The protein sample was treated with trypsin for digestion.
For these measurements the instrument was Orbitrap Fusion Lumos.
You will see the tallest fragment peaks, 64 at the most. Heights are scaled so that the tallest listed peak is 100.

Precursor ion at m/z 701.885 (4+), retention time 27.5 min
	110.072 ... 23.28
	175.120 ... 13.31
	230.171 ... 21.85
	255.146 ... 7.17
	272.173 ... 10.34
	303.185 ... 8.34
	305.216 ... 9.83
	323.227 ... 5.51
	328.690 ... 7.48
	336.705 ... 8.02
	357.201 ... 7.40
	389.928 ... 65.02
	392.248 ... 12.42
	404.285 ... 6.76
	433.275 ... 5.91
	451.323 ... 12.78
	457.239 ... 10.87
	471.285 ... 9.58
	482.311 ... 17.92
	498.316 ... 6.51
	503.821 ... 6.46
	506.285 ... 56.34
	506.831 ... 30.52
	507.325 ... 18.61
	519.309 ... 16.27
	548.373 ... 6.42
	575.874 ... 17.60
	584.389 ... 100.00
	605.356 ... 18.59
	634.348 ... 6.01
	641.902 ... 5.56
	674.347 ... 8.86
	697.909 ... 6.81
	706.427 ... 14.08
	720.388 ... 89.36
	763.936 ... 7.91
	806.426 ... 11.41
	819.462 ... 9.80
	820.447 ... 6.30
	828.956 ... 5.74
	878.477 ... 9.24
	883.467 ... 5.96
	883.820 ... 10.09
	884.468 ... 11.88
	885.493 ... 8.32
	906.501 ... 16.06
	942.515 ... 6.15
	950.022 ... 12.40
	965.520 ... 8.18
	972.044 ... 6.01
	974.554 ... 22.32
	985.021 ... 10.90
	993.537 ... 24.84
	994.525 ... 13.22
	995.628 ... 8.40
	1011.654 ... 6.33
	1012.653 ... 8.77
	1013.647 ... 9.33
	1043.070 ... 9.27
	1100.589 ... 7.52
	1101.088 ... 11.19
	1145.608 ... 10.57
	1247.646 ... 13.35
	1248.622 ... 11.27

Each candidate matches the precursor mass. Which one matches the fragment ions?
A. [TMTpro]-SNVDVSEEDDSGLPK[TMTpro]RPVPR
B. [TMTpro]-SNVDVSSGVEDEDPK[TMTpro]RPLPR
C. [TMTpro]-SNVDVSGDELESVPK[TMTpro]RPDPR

B. Matched b and y ions by option: 13 for A, 17 for B and 12 for C.

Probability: 99%
Peak labels: 175.120 y1, 272.173 y2, 482.311 y4, 584.389 y7²⁺, 389.928 y7³⁺, 641.902 y8²⁺, 706.427 y9²⁺, 471.285 y9³⁺, 763.936 y10²⁺, 950.022 y14²⁺, 993.537 y15²⁺, 1043.070 y16²⁺, 1100.589 y17²⁺, 392.248 b1, 605.356 b3, 720.388 b4, 819.462 b5, 255.146 y2-NH3, 575.874 y7-NH3²⁺, 697.909 y9-NH3²⁺, 985.021 y15-NH3²⁺, 305.216 tag ion, 1101.088 y17²⁺+i